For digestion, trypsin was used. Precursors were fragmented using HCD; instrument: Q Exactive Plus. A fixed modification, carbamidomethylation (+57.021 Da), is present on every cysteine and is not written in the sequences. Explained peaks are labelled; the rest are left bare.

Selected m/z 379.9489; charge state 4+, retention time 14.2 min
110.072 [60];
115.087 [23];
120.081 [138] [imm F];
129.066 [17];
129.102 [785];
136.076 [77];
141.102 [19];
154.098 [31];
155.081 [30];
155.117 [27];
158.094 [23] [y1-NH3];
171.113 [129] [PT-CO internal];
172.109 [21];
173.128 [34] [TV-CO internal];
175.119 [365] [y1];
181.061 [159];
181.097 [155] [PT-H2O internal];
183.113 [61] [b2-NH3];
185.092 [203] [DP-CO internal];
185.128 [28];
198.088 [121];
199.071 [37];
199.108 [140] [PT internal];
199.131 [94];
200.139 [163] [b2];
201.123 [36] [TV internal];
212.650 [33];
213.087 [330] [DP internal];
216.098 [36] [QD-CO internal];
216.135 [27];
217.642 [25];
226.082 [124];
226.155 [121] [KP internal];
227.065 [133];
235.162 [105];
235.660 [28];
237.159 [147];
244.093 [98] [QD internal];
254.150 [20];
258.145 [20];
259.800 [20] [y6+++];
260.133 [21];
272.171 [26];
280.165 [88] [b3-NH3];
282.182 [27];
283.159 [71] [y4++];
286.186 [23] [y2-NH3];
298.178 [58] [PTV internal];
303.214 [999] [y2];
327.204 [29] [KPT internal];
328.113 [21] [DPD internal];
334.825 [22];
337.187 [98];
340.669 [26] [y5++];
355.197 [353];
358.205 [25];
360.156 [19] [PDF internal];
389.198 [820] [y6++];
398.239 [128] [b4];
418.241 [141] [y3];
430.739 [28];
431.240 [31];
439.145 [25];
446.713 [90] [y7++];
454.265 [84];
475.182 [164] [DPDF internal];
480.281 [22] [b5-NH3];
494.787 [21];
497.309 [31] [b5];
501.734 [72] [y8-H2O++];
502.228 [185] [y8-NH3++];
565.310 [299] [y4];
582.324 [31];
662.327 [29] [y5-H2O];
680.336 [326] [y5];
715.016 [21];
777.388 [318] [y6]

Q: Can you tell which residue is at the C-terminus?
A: It is arginine (R).

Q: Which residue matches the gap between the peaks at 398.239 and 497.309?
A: Here the gap is 99.070, a match for valine (V) with its residue mass of 99.068.

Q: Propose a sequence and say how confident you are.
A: AKPTVQDPDFDKR (confidence 95%)

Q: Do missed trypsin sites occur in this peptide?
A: Yes: after K12 (1 in all).

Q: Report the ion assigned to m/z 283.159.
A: m/z 283.159, ion y4++, the last 4 residues (FDKR), charge 2+.

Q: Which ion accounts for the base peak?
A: The peak at m/z 303.214 comes from y2, that is, the last 2 residues (KR), charge 1+.